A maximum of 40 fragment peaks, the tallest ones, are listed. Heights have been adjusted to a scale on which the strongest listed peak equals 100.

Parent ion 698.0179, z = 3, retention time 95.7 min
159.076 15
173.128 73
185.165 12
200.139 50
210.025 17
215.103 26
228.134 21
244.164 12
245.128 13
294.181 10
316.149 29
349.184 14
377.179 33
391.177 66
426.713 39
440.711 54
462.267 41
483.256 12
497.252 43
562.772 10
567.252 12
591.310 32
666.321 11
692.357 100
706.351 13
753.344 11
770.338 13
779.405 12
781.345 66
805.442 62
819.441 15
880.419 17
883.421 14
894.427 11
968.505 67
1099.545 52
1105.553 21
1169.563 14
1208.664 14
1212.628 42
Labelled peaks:
mz,ion
349.184,y3 +SSR
462.267,y4 +L
591.310,y5 +E
692.357,y6 +T
805.442,y7 +L
968.505,y8 +Y
1099.545,y9 +M
1212.628,y10 +L
215.103,b2 +VD
781.345,b7
391.177,b7++
880.419,b8 +V
440.711,b8++
497.252,b9++ +L
562.772,b10++ +M
200.139,int(AK)
Peptide: VDAKDDHVLMYLTELSSR - 0.99
Modifications: none
Calculated mass: 2091.0307 Da
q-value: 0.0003
From protein: Alpha-2-macroglobulin (LOC106580921, A0A1S3NRT6)
Location: 1400-1417

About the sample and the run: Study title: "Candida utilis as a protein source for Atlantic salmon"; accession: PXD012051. Sample source (organism): Salmo salar. Conditions of this sample: material: blood plasma. Cleavage enzyme: trypsin. The peptides were measured on Q Exactive.